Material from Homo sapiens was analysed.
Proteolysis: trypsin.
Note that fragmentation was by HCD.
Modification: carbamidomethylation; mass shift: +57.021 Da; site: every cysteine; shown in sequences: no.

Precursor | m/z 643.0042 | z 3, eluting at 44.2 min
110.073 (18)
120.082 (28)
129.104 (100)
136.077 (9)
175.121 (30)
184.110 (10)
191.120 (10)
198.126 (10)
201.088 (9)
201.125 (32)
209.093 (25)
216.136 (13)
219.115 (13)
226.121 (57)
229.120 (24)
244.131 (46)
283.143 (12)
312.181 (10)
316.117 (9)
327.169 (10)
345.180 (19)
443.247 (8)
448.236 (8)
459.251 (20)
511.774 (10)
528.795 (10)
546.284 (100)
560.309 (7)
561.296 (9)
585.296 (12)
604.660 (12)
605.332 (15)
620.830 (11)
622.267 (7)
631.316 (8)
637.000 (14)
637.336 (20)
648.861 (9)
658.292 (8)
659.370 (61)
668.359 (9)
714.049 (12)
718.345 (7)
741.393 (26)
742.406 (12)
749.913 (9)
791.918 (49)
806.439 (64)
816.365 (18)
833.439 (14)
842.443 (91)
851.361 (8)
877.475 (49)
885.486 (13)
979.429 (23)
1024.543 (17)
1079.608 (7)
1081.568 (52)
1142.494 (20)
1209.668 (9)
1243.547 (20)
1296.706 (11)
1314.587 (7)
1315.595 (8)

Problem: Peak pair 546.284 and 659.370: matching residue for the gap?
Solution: The interval measures 113.086 and matches leucine or isoleucine (L/I), residue mass 113.084.

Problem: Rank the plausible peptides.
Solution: {"DKTTGQSKGFAFISFHR": "confident, 99%"}

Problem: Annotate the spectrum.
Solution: 110.073 imm H, 120.082 imm F, 175.121 y1, 191.120 int FA-CO, 201.125 int IS, 216.136 a2, 219.115 int FA, 226.121 b2-H2O, 244.131 b2, 312.181 y2, 327.169 b3-H2O, 345.180 b3, 459.251 y3, 546.284 y4, 604.660 y16+++, 605.332 y10++, 631.316 b6, 637.000 precursor-H2O+++, 637.336 precursor-NH3+++, 659.370 y5, 718.345 b7, 741.393 y13++, 791.918 y14++, 806.439 y6, 833.439 y15-H2O++, 842.443 y15++, 877.475 y7, 1024.543 y8, 1081.568 y9, 1209.668 y10, 1296.706 y11